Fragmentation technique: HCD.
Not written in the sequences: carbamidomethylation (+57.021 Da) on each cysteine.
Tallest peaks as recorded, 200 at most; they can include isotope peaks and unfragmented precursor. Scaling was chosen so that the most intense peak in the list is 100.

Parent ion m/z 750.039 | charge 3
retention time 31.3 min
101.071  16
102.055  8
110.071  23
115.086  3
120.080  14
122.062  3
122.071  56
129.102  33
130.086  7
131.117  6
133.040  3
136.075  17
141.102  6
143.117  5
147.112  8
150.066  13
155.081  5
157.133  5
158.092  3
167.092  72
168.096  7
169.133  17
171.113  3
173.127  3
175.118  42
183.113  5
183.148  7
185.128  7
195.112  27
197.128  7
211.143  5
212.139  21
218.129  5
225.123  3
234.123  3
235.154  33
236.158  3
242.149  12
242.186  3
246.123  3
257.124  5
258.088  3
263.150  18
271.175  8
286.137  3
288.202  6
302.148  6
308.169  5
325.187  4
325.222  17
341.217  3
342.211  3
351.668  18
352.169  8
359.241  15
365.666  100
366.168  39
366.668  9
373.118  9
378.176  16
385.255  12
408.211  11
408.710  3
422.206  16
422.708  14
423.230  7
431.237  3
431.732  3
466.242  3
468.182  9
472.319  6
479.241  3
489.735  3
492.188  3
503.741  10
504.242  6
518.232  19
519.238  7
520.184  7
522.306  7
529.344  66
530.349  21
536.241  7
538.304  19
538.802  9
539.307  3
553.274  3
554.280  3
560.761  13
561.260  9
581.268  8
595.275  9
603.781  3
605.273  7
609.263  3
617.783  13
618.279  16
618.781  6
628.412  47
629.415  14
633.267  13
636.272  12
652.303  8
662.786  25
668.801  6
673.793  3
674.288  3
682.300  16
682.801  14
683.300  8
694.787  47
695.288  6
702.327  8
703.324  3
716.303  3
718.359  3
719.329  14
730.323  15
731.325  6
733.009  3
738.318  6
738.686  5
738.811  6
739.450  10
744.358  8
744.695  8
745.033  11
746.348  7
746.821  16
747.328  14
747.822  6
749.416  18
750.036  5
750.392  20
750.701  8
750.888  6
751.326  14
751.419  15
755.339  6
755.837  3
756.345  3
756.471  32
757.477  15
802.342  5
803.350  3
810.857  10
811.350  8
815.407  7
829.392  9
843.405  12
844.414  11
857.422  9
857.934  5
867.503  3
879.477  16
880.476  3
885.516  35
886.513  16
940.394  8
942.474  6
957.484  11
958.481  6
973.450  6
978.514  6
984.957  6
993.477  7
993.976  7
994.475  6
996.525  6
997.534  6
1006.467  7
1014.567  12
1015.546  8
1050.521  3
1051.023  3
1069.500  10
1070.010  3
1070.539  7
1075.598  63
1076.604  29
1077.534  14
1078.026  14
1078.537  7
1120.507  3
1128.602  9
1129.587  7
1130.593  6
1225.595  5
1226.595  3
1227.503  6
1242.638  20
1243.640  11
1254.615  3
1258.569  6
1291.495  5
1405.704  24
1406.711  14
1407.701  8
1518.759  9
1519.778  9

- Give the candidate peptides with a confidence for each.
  {"(+43.01)-HIDSAYLYNNEEQVGLAIR": "high, 99%"}

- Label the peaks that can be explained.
  y1 +R	175.118
y2 +I	288.202
y3 +A	359.241
y4 +L	472.319
y5 +G	529.344
y6 +V	628.412
y7 +Q	756.471
y8 +E	885.516
y9 +E	1014.567
y10 +N	1128.602
y11 +N	1242.638
y12 +Y	1405.704
b6	730.323
b6^2	365.666
b7 +L	843.405
b7^2	422.206
b8 +Y	1006.467
b8^2	503.741
b9 +N	1120.507
b9^2	560.761
b10^2 +N	617.783
b11^2 +E	682.300
b12^2 +E	746.821
b13^2 +Q	810.857
y1-NH3	158.092
y2-NH3	271.175
y3-NH3	342.211
y7-NH3	739.450
y8-H2O	867.503
y9-NH3	997.534
y11-NH3	1225.595
b10-NH3^2	609.263
b11-NH3^2	673.793
b12-NH3^2	738.318
b13-NH3^2	802.342
a7	815.407
p-NH3^3	744.358
p^3	750.036
internal-GLA	242.149
internal-VGLA	341.217
imm(Q)	101.071
imm(E)	102.055
imm(H)	110.071
imm(Y)	136.075
b6^2+i	366.168
b6^2+2i	366.668
b7^2+i	422.708
b8^2+i	504.242
y5+i	530.349
b9^2+i	561.260
b10^2+i	618.279
b10^2+2i	618.781
y6+i	629.415
b11^2+i	682.801
b11^2+2i	683.300
b6+i	731.325
p-NH3^3+i	744.695
p-NH3^3+2i	745.033
b12^2+i	747.328
y7+i	757.477
b7+i	844.414
y8+i	886.513
y11-NH3+i	1226.595
y11+i	1243.640
y12+i	1406.711